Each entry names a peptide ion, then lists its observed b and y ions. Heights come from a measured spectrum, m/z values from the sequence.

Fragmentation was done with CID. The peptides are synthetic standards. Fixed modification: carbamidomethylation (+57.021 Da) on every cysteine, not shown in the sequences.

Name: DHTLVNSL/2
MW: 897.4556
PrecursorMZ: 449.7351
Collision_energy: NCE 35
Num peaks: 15
132.102 15 y1
219.134 45 y2
253.093 5 b2
283.650 1 b5++
333.177 51 y3
340.672 1 b6++
354.141 2 b3
384.188 59 b7++
432.245 73 y4
467.225 16 b4
545.329 1 y5
566.293 100 b5
646.377 3 y6
680.336 66 b6
767.368 85 b7

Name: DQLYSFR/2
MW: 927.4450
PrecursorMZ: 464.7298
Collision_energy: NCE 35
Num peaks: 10
175.119 2 y1
244.093 75 b2
322.187 7 y2
357.177 40 b3
407.216 3 y6++
409.219 37 y3
520.240 13 b4
572.283 98 y4
607.272 2 b5
685.367 100 y5

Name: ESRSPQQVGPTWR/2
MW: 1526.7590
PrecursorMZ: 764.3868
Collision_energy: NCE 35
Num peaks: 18
361.198 1 y2
373.183 4 b3
460.215 3 b4
559.299 3 y4
616.320 13 y5
656.349 3 y11++
685.326 3 b6
699.865 100 y12++
715.389 5 y6
813.385 3 b7
843.447 3 y7
912.453 7 b8
969.475 4 b9
971.506 1 y8
1068.558 12 y9
1155.591 9 y10
1167.575 2 b11
1353.655 3 b12

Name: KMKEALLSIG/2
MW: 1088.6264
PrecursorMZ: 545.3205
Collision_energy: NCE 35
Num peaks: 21
189.123 15 y2
260.143 12 b2
276.155 13 y3
351.204 3 b6++
388.238 6 b3
389.239 10 y4
407.746 21 b7++
415.753 4 y8++
451.262 36 b8++
481.273 4 y9++
502.324 9 y5
507.804 100 b9++
517.280 39 b4
573.361 3 y6
588.317 12 b5
701.401 33 b6
702.403 11 y7
814.486 70 b7
830.498 14 y8
901.518 60 b8
961.539 27 y9

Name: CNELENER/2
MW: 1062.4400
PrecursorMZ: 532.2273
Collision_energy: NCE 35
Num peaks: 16
175.119 23 y1
275.081 24 b2
304.162 59 y2
330.669 2 y5++
395.190 3 y6++
404.123 51 b3
418.204 74 y3
452.212 7 y7++
517.208 42 b4
547.247 83 y4
646.250 26 b5
660.331 100 y5
760.293 11 b6
789.374 50 y6
889.336 15 b7
903.417 4 y7

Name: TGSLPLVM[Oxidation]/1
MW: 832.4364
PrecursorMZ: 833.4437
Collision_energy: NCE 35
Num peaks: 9
265.122 6 y2
378.206 1 y3
456.245 9 b5
475.258 100 y4
569.329 17 b6
588.343 6 y5
668.398 39 b7
675.375 2 y6
732.396 2 y7

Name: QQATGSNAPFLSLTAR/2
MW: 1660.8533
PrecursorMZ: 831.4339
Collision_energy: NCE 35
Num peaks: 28
246.156 1 y2
257.124 2 b2
328.162 3 b3
347.204 7 y3
429.209 2 b4
460.288 11 y4
547.320 38 y5
573.263 1 b6
617.333 2 y12++
660.404 11 y6
667.857 11 y13++
687.306 3 b7
703.375 8 y14++
758.343 7 b8
767.405 2 y15++
807.472 3 y7
904.525 100 y8
975.562 28 y9
1002.464 1 b10
1089.605 17 y10
1115.548 4 b11
1176.637 11 y11
1202.580 2 b12
1233.659 19 y12
1315.664 1 b13
1334.706 11 y13
1405.743 13 y14
1416.712 1 b14

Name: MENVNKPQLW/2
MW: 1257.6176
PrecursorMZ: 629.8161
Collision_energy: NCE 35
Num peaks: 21
205.097 24 y1
261.090 24 b2
318.181 25 y2
375.133 27 b3
446.240 40 y3
471.229 11 b8++
474.202 53 b4
499.775 49 y8++
527.771 45 b9++
543.293 71 y4
564.296 11 y9++
588.245 33 b5
671.388 24 y5
716.340 25 b6
785.430 100 y6
813.392 4 b7
884.499 16 y7
941.451 33 b8
998.542 44 y8
1054.535 89 b9
1127.584 4 y9

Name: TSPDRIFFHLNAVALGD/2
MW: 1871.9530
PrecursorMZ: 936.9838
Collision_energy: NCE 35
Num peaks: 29
375.187 1 y4
474.256 1 y5
545.293 2 y6
551.277 3 b9++
557.268 3 b5
607.819 4 b10++
659.336 2 y7
664.841 14 b11++
670.352 4 b6
700.359 42 b12++
736.904 3 y13++
749.894 35 b13++
772.420 4 y8
785.412 100 b14++
794.418 1 y14++
817.420 13 b7
841.954 64 b15++
842.944 15 y15++
870.465 28 b16++
886.460 3 y16++
909.479 17 y9
964.489 13 b8
1056.547 6 y10
1101.548 11 b9
1203.616 3 y11
1214.632 15 b10
1328.675 6 b11
1399.712 3 b12
1498.780 5 b13

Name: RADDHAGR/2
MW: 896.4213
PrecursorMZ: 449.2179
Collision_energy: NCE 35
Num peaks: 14
175.119 2 y1
228.146 1 b2
298.133 2 b5++
303.178 1 y3
343.172 12 b3
362.162 7 b7++
371.167 2 y7++
440.236 100 y4
458.199 35 b4
555.263 10 y5
595.258 2 b5
670.290 2 y6
723.317 3 b7
741.327 3 y7

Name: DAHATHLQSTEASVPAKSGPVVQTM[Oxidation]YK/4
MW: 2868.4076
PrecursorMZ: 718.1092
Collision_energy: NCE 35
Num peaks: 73
310.176 3 y2
317.141 3 b6++
324.130 4 b3
354.837 1 b10+++
373.683 4 b7++
393.197 3 y6++
395.167 3 b4
437.712 36 b8++
442.236 3 y12+++
457.212 3 y3
474.587 6 y13+++
481.228 9 b9++
483.564 3 b14+++
491.257 10 y8++
496.215 3 b5
507.610 4 y14+++
515.915 3 b15+++
531.752 9 b10++
536.620 9 y15+++
558.259 9 y4
560.299 3 y16+++
563.284 4 y10++
582.292 10 b17+++
596.273 62 b11++
603.313 3 y17+++
611.303 4 b18+++
627.332 19 y11++
630.310 7 b19+++
631.792 84 b12++
633.274 19 b6
636.996 12 y18+++
662.850 10 y12++
675.308 41 b13++
686.318 20 y5
695.684 13 b21+++
708.693 17 y20+++
711.376 93 y13++
724.842 9 b14++
728.706 4 b22+++
746.358 17 b7
760.911 29 y14++
773.368 3 b15++
785.386 17 y6
792.074 6 y22+++
804.427 100 y15++
808.887 3 b16++
825.756 3 y23+++
839.945 90 y16++
849.435 20 y24+++
854.087 1 b25+++
872.934 4 b17++
874.417 20 b8
884.455 6 y7
895.122 4 y25+++
904.467 23 y17++
908.441 3 b26+++
916.450 3 b18++
944.961 6 b19++
954.990 28 y18++
961.449 6 b9
981.507 16 y8
993.487 3 b20++
998.506 45 y19++
1038.529 12 y9
1043.022 9 b21++
1062.496 12 b10
1092.556 4 b22++
1119.078 3 y21++
1125.561 26 y10
1156.585 3 b23++
1191.539 3 b11
1421.746 3 y13
1448.676 3 b14

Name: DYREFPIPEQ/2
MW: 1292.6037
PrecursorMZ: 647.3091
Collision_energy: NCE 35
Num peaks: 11
276.119 1 y2
373.172 71 y3
435.199 1 b3
509.753 1 b8++
564.241 3 b4
574.275 2 b9++
583.309 12 y5
711.310 14 b5
730.377 2 y6
921.446 100 b7
1147.542 4 b9